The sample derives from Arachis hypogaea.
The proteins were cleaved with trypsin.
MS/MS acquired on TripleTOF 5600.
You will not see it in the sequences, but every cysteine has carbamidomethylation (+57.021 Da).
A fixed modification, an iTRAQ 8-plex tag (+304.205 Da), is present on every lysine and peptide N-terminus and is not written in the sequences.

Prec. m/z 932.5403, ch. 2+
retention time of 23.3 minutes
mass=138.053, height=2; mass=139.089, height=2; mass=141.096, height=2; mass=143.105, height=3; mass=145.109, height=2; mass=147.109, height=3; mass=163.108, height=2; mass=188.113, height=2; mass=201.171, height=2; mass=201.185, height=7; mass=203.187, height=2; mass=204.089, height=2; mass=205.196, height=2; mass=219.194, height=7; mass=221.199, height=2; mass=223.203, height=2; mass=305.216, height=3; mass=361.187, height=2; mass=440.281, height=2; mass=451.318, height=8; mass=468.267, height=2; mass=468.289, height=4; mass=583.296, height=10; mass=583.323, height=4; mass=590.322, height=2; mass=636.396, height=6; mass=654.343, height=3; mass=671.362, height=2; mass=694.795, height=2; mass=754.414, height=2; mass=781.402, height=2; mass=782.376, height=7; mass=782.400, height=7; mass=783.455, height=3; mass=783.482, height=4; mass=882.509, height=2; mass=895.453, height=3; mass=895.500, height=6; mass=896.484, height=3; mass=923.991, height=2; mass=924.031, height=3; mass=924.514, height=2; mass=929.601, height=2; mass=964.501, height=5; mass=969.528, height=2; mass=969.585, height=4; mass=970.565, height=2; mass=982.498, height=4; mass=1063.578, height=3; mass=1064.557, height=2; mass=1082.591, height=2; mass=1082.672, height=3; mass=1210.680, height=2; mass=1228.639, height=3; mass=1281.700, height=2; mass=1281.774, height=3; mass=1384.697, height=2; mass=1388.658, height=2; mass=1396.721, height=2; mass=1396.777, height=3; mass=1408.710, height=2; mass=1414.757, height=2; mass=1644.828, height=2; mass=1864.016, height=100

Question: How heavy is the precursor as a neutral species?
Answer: Taking the proton mass 1.00728 off the m/z and then multiplying by 2 gives 1863.066 Da.

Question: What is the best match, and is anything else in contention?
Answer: YDAQISVFGQK
Conf.: 99%
Competing matches: nothing close

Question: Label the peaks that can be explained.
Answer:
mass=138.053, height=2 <?>; mass=139.089, height=2 <?>; mass=141.096, height=2 <?>; mass=143.105, height=3 <?>; mass=145.109, height=2 <?>; mass=147.109, height=3 <?>; mass=163.108, height=2 <?>; mass=188.113, height=2 <?>; mass=201.171, height=2 <?>; mass=201.185, height=7 <?>; mass=203.187, height=2 <?>; mass=204.089, height=2 <?>; mass=205.196, height=2 <?>; mass=219.194, height=7 <?>; mass=221.199, height=2 <?>; mass=223.203, height=2 <?>; mass=305.216, height=3 <?>; mass=361.187, height=2 <?>; mass=440.281, height=2 <a1>; mass=451.318, height=8 <y1>; mass=468.267, height=2 <b1>; mass=468.289, height=4 <?>; mass=583.296, height=10 <b2>; mass=583.323, height=4 <?>; mass=590.322, height=2 <?>; mass=636.396, height=6 <y3>; mass=654.343, height=3 <b3>; mass=671.362, height=2 <?>; mass=694.795, height=2 <?>; mass=754.414, height=2 <?>; mass=781.402, height=2 <?>; mass=782.376, height=7 <?>; mass=782.400, height=7 <b4>; mass=783.455, height=3 <y4>; mass=783.482, height=4 <?>; mass=882.509, height=2 <?>; mass=895.453, height=3 <?>; mass=895.500, height=6 <b5>; mass=896.484, height=3 <?>; mass=923.991, height=2 <?>; mass=924.031, height=3 <?>; mass=924.514, height=2 <?>; mass=929.601, height=2 <?>; mass=964.501, height=5 <b6-H2O>; mass=969.528, height=2 <?>; mass=969.585, height=4 <y6>; mass=970.565, height=2 <?>; mass=982.498, height=4 <b6>; mass=1063.578, height=3 <b7-H2O>; mass=1064.557, height=2 <b7-NH3>; mass=1082.591, height=2 <?>; mass=1082.672, height=3 <y7>; mass=1210.680, height=2 <?>; mass=1228.639, height=3 <b8>; mass=1281.700, height=2 <?>; mass=1281.774, height=3 <?>; mass=1384.697, height=2 <?>; mass=1388.658, height=2 <?>; mass=1396.721, height=2 <b10-NH3>; mass=1396.777, height=3 <y10>; mass=1408.710, height=2 <?>; mass=1414.757, height=2 <?>; mass=1644.828, height=2 <?>; mass=1864.016, height=100 <?>

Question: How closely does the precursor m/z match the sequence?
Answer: The calculated value is m/z 932.5249, and the resulting error is +16.6 ppm.

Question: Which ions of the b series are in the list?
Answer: b1, b2, b3, b4, b5, b6 and b8.

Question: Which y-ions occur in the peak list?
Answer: y1, y3, y4, y6, y7 and y10.

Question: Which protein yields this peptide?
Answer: E1 ubiquitin-activating enzyme (Ahy_A07g032472, A0A445C6Y4), residues 581 to 591; it is shared, with other genes numbering 2.